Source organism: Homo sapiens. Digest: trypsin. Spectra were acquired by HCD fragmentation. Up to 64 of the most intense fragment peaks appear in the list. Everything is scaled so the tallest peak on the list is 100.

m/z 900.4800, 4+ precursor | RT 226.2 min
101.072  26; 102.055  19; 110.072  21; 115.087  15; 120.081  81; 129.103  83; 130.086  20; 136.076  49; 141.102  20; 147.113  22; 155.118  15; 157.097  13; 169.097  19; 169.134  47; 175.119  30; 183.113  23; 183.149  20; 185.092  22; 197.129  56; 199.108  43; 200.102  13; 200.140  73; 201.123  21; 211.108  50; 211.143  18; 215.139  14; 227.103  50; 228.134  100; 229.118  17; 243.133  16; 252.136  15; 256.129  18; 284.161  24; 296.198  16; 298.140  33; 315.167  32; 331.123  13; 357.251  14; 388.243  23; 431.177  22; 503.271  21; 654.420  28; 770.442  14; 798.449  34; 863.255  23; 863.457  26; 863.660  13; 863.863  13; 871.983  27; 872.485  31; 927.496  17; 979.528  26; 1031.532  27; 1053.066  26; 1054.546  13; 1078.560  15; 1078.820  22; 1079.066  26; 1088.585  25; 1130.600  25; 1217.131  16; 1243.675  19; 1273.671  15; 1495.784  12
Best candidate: NLSPVVSNELLEQAFSQFGPVEKAVVVVDDRGR
Estimated confidence: 90%
Modifications: none | Chemical formula: C159H256N44O51 | Protein match: Paraspeckle component 1 (PSPC1, Q8WXF1) | Species: Homo sapiens
Interpreted peaks: 228.134 is b2, 120.081 is immonium F, 200.140 is a2, 197.129 is int(PV), 211.108 is b2-NH3, 169.134 is int(PV-CO), 798.449 is y15++, 298.140 is b3-NH3, 315.167 is b3, 872.485 is y16++ iso1, 175.119 is y1, 871.983 is y16++, 1053.066 is y19++, 979.528 is y18++, 101.072 is immonium Q, 1088.585 is y20++, 284.161 is int(SPV), 388.243 is y3, 183.113 is int(LS-H2O), 185.092 is int(SP), 201.123 is int(LS), 503.271 is y4, 130.086 is y3+++, 102.055 is immonium E, 927.496 is y17-NH3++, 229.118 is int(VE), 296.198 is int(PVV), 243.133 is y4-H2O++, 1217.131 is y22++, 252.136 is y4++, 1273.671 is y23++, 157.097 is int(SP-CO), 331.123 is int(SNE), 200.102 is int(QA)